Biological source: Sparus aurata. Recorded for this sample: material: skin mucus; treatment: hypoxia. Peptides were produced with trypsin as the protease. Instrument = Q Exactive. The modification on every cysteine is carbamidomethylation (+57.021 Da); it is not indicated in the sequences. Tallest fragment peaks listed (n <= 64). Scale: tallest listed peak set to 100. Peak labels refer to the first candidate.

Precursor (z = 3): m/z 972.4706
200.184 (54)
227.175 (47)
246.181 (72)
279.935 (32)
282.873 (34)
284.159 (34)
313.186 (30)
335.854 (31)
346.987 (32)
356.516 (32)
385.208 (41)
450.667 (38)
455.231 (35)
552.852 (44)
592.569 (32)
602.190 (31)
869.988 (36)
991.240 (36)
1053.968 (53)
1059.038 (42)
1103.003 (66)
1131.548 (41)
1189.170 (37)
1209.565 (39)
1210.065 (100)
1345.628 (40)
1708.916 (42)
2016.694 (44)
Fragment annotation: b2 at 227.175, y2 at 246.181, VGGV internal at 313.186, LGDV internal at 385.208, y19 2+ at 1103.003, y9 at 1131.548, y22 2+ at 1209.565, y22 2+ M+1 at 1210.065
Rank 1: ILGDVGGVVMANACGPCIGQWDRQDVK (confidence 60%)